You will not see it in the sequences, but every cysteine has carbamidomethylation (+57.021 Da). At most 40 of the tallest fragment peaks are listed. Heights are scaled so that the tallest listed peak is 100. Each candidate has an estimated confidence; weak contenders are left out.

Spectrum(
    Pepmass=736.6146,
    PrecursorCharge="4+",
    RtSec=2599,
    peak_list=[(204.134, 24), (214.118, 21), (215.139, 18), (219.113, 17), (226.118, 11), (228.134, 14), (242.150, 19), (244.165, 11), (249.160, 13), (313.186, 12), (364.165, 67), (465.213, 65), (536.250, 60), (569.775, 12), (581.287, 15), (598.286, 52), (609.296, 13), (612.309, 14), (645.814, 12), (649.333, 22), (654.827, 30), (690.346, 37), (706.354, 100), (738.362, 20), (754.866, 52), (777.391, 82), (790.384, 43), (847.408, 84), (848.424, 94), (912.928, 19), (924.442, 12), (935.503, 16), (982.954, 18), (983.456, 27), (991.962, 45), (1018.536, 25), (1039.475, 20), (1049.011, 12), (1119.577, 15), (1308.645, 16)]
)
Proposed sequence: AFPERHWDVGIAEANMTGIAAGLATCGK [very strong]
Mods: only the fixed ones
Molecular formula: C128H199N37O39S2
Mass error: +4.3 ppm
Bonds covered: 22 of 27
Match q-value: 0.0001
Protein: 1-deoxy-D-xylulose-5-phosphate synthase (dxs_1, C7GFA2)
Organism: Roseburia intestinalis
Observed mass: 2942.429 Da
Stretches of unproven order: A1-F2, P3-H6, G27-K28
Fragment ions:
| m/z | ion |
|---|---|
| 706.354 | y7 |
| 848.424 | y9 |
| 847.408 | b15^2 |
| 777.391 | y8 |
| 364.165 | y3 |
| 465.213 | y4 |
| 536.250 | y5 |
| 754.866 | b13^2 |
| 598.286 | b10^2 |
| 991.962 | b18^2 |
| 790.384 | b14^2 |
| 690.346 | b12^2 |
| 654.827 | b11^2 |
| 983.456 | b18-17^2 |
| 1018.536 | y11 |
| 204.134 | y2 |
| 649.333 | y6 |
| 1039.475 | b8 |
| 738.362 | b6 |
| 912.928 | b16^2 |
| 242.150 | internal GIA |
| 982.954 | b18-18^2 |
| 219.113 | b2 |
| 1308.645 | b11 |
| 1119.577 | y12 |
| 569.775 | b9^2 |
| 924.442 | b7 |
| 313.186 | internal GIAA |

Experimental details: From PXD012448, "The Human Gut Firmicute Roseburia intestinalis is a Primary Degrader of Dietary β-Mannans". Organism(s): Roseburia intestinalis L1-82. Sample details: strain: L1-82; genome: PRJNA30005; medium: YCFA with 0.5% glucose; time: mid-exponential phase. The protein sample was treated with trypsin for digestion. Instrument: Q Exactive (fragmentation by HCD).